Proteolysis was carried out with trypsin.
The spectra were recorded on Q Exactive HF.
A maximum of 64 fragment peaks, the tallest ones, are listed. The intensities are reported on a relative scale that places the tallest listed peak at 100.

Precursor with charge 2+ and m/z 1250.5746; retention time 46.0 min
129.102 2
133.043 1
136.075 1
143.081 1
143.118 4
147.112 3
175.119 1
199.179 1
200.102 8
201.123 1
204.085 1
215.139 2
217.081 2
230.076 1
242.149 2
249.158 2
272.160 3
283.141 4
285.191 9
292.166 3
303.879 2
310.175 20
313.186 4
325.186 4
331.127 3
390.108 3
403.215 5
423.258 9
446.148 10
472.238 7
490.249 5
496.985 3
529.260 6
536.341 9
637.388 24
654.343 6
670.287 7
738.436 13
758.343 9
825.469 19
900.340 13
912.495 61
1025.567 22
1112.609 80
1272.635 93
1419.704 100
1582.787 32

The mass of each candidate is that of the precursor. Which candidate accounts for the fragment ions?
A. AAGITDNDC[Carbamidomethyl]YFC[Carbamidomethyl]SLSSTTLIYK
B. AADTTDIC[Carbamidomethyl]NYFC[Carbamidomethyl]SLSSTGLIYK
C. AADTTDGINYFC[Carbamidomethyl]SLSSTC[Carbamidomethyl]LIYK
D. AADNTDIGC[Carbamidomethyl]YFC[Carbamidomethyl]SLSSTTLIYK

A fits best.

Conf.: 0.99
Peak annotations: 129.102 is y1-H2O+, 133.043 is imm C(cam), 136.075 is imm Y, 143.081 is b2+, 147.112 is y1+, 200.102 is b3+, 201.123 is int. SL, 215.139 is int. IT, 217.081 is int. TD, 230.076 is int. DN, 242.149 is int. AGI, 272.160 is int. GIT, 285.191 is a4+, 292.166 is y2-H2O+, 310.175 is y2+, 313.186 is b4+, 390.108 is int. NDC[Carbamidomethyl], 403.215 is int. STTL, 423.258 is y3+, 446.148 is int. TDND, 529.260 is b6+, 536.341 is y4+, 637.388 is y5+, 738.436 is y6+, 825.469 is y7+, 900.340 is b9-H2O+, 912.495 is y8+, 1112.609 is y10+, 1272.635 is y11+, 1419.704 is y12+, 1582.787 is y13+